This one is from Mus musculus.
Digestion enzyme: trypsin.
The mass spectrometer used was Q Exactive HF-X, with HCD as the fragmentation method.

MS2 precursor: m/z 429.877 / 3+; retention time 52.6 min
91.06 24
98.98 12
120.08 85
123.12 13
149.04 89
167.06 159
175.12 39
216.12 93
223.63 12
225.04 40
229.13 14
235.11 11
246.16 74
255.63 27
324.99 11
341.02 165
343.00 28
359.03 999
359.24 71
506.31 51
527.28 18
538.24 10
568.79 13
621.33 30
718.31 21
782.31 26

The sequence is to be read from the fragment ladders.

For precursor m/z 429.877 and charge 3+: neutral mass 1286.609 Da.

The y ladder begins at 19.018 (water plus a proton) and is read from the C-terminus:
y1 175.12: +156.10 = R
y2 246.16: +71.04 = A
y3 359.24: +113.08 = L/I
y4 506.31: +147.07 = F
y5 621.33: +115.02 = D
Interval from the last y ion to the full peptide (MH+): 666.29 = a gap that this step does not resolve

The b ladder begins at 1.007 (a proton) and is read from the N-terminus:
b 538.24: +537.23 = a gap that this step does not resolve
b 782.31: +244.07 = a gap that fits D + E, or M(+15.99) + P (order open)

Between the cleavages of b 538.24 and y 621.33, by the precursor mass: 129.05 = E

Together the steps give [537.23 Da]EDFLAR, with each open stretch written as its mass. Leu and Ile weigh the same, so both are written L.

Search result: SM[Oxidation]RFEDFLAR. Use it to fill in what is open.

537.23 = SM[Oxidation]RF (calculated 537.237)
Peptide mass: 1286.608 Da (calculated).

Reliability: 0.99
Interpreted peaks: 120.08 (imm(F)), 246.16 (y2), 359.24 (y3), 506.31 (y4), 175.12 (y1), 621.33 (y5), 782.31 (b6), 718.31 (b6-CH4SO), 527.28 (y8++), 229.13 (y2-NH3), 538.24 (b4)